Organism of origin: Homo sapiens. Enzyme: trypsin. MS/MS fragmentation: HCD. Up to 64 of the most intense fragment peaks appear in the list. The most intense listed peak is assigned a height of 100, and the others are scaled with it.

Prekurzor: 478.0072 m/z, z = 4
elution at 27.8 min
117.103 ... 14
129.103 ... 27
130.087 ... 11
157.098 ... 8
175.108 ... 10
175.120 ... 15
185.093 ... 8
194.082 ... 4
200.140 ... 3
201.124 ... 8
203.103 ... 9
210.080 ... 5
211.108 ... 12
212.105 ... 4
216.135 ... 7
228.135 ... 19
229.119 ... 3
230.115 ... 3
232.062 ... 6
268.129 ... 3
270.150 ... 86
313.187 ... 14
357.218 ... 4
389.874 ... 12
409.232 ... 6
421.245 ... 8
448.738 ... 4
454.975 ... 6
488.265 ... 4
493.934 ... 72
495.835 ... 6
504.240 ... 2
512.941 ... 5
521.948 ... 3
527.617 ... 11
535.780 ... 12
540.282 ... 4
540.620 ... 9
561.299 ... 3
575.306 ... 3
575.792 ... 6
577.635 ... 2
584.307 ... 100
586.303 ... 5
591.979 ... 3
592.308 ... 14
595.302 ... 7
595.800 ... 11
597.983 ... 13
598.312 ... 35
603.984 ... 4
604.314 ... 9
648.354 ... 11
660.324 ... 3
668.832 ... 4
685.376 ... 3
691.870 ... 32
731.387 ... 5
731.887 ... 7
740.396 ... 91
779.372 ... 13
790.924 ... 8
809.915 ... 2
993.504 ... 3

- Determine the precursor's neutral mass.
  (m/z − 1.00728) × 4 = 1908.000 Da.

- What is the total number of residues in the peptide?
  Its length is 17 residues.

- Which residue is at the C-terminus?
  R = arginine.

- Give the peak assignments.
  157.098	int(PS-CO)
175.108	int(TT-CO)
175.120	y1
185.093	int(PS)
200.140	a2
203.103	int(TT)
211.108	b2-NH3
212.105	int(PGG)
216.135	int(SK)
228.135	b2
230.115	int(QT)
313.187	int(PSK)
389.874	y10+++
409.232	y3
421.245	y6++
493.934	y13+++
527.617	y14+++
535.780	y9++
561.299	y15+++
575.306	y10-H2O++
575.792	y10-NH3++
584.307	y10++
603.984	y16+++
604.314	b12-NH3++
648.354	y11++
685.376	y5
691.870	y12++
731.387	y13-H2O++
731.887	y13-NH3++
740.396	y13++
790.924	y14++

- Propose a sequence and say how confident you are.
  {"VQTTPSKPGGDRYIPHR": "99%"}

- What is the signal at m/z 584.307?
  The peak at m/z 584.307 belongs to y10++, i.e. the last 10 residues (PGGDRYIPHR), charge 2+.